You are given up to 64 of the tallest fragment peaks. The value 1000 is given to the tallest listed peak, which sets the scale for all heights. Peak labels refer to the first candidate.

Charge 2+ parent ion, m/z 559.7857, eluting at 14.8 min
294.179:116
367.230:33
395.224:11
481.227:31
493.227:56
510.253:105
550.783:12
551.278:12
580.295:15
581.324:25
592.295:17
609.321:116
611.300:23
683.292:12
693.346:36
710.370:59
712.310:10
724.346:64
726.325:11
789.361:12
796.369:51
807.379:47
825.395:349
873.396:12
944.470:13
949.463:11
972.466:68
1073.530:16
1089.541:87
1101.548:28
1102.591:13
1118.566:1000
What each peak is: 294.179 [y2 +FK]; 724.346 [y6]; 395.224 [b4]; 510.253 [b5 +D]; 609.321 [b6 +V]; 710.370 [b7 +T]; 825.395 [b8 +D]; 972.466 [b9 +F]; 493.227 [y4-17]; 592.295 [y5-17]; 807.379 [b8-18]; 367.230 [a4]; 581.324 [a6]; 944.470 [a9]; 550.783 [parent-18(2+)]; 551.278 [parent-17(2+)]; 1118.566 [parent]
Leading candidate: GLE(-h2o)IDVTDFK (strong, 85%)
Modified residues: dehydration on E3 | Formula: C51H79N11O17 | Error: -7.8 ppm | Bonds covered: 6 of 9 | Measured neutral mass: 1117.557 Da | Order not shown by the fragments: G1-I4

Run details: The enzyme used for digestion was trypsin. Instrument used: timsTOF Pro. Fragmentation used: CID.